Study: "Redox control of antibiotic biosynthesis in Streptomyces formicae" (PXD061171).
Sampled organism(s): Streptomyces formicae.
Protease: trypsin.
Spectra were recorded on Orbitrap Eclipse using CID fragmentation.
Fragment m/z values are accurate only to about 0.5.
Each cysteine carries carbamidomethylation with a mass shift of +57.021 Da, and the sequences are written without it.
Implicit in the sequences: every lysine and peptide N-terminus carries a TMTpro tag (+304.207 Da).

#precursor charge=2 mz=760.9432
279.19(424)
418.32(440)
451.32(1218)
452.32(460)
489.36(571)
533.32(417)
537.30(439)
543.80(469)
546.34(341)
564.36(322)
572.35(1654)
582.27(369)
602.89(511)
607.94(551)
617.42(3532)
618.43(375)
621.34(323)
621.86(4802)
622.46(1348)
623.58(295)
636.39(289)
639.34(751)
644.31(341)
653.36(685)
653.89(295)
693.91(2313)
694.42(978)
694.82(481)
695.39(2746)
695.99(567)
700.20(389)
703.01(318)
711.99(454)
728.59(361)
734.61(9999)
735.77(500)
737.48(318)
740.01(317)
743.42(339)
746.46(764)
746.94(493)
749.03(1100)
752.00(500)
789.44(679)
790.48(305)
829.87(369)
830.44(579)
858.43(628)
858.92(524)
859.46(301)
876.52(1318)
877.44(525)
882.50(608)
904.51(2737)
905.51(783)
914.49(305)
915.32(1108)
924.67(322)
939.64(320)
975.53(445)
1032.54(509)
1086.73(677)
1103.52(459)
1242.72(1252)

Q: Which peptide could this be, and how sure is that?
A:
1) LAQPPAGFGVFL | confident

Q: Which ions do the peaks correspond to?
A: 617.42 (b3) | 904.51 (y9) | 1242.72 (b10) | 905.51 (y9 13C) | 639.34 (y6) | 789.44 (y8-H2O) | 1086.73 (b8) | 882.50 (b6) | 489.36 (b2) | 1032.54 (y10) | 752.00 (precursor-H2O++) | 1103.52 (y11) | 418.32 (b1) | 279.19 (y2) | 618.43 (b3 13C) | 582.27 (y5) | 621.34 (y6-H2O) | 564.36 (y5-H2O) | 939.64 (b7) | 790.48 (y8-H2O 13C)

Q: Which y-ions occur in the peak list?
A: y2, y5, y6, y9, y10 and y11.

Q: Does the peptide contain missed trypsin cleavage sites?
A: It has none.